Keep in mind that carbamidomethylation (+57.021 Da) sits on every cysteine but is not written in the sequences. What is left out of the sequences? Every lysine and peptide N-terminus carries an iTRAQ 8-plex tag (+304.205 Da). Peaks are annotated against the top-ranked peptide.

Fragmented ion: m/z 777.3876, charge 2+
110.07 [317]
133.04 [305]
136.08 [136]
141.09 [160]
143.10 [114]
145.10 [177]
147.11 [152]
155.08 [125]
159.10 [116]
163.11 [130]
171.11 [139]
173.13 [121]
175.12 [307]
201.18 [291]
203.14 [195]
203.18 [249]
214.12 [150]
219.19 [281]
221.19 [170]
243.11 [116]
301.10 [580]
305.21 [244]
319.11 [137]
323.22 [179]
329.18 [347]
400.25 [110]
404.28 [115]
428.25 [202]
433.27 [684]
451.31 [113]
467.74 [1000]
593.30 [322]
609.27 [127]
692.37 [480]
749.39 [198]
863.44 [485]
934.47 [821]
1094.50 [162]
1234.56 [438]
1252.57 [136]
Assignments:
133.04: Imm-C(cam)
203.14: y2
243.11: internal GNA
301.10: internal CGT-H2O
319.11: internal CGT
329.18: internal GTVA
433.27: b1
593.30: b2
692.37: b3
749.39: b4
863.44: b5
934.47: b6
1094.50: b7
1234.56: b9-H2O
1252.57: b9
Peptide: QCVGNACGTVAL (99%)
PTMs: only the fixed ones; Chemical formula: C56[13C]7H108N19[15N]O21S2; Calculated monoisotopic mass: 1552.7645 Da; Protein: Ubiquitin carboxyl-terminal hydrolase (C7M84_021681, A0A3R7LP93); Residues: 46-57; Protein's organism: Penaeus vannamei; Observed mass: 1552.761 Da; Termini: one end was not made by the enzyme

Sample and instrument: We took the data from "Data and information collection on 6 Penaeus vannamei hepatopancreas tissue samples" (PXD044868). The sample was prepared from Penaeus vannamei. Sample details: material: hepatopancreas; treatment: white spot syndrome virus infection; time: 12 h post infection. The digestion used trypsin. Data were collected on Q Exactive HF.